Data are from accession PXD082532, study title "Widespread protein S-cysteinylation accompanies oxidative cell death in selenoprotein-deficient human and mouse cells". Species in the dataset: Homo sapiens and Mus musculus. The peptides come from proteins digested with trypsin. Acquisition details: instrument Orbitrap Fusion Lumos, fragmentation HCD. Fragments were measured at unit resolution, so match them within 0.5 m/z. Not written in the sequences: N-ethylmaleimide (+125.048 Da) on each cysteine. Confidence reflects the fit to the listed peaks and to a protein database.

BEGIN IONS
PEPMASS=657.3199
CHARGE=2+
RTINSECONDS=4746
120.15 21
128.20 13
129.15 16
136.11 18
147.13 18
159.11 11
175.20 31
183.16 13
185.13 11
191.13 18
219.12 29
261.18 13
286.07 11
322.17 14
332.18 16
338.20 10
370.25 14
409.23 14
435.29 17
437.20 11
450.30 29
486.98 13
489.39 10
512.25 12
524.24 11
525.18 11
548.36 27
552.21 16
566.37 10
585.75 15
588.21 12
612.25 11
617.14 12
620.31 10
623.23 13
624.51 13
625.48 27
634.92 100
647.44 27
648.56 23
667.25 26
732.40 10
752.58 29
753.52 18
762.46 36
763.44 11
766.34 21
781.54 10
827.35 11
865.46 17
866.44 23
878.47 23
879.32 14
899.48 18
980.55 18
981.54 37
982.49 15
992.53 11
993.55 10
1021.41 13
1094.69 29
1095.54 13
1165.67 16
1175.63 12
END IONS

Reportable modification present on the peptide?
None.

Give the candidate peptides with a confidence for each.
CGEHDVLIFR
Confidence in the match: 0.99

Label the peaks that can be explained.
120.15	Imm-F
175.20	y1
286.07	b2
322.17	y2
435.29	y3
450.30	y7++
524.24	a4
548.36	y4
552.21	b4
647.44	y5
667.25	b5
762.46	y6
763.44	y6 M+1
766.34	b6
899.48	y7
992.53	b8

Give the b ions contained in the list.
b2, b4, b5, b6 and b8.